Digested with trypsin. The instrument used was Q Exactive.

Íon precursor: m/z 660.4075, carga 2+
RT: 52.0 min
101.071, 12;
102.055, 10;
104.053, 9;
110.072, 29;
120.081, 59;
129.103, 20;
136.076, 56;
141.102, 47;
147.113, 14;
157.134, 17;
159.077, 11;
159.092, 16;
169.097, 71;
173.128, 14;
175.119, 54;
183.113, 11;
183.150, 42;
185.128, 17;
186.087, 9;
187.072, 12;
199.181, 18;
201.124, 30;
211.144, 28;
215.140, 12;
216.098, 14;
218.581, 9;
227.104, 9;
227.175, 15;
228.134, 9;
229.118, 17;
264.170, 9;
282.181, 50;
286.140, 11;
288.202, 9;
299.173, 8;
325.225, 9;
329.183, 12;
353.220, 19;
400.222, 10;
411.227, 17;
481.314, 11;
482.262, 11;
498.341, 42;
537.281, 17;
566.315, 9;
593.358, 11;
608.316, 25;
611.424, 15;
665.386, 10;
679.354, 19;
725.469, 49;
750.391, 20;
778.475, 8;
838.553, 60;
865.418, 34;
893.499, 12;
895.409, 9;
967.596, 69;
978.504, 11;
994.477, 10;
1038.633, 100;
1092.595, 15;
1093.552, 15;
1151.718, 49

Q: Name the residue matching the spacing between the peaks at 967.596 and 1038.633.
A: The spacing comes out at 71.037. That corresponds to alanine (A), residue mass 71.037.

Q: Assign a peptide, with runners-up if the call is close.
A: APLAELNLPLLR
ID confidence: 0.99

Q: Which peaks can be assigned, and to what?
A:
102.055 imm(E)
141.102 a2
157.134 int(LA-CO)
169.097 b2
175.119 y1
183.150 int(PL-CO)
185.128 int(LA)
199.181 int(LL-CO)
211.144 int(PL)
227.175 int(LL)
228.134 int(LN)
264.170 b3-H2O
282.181 b3
288.202 y2
325.225 a4
353.220 b4
411.227 int(PLAE)
481.314 y4-NH3
482.262 b5
498.341 y4
611.424 y5
725.469 y6
838.553 y7
967.596 y8
1038.633 y9
1151.718 y10

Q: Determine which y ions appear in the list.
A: y1, y2, y4, y5, y6, y7, y8, y9 and y10.

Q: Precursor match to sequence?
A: The calculated m/z is 660.4059, so the error is +2.4 ppm.

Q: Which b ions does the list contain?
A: b2, b3, b4 and b5.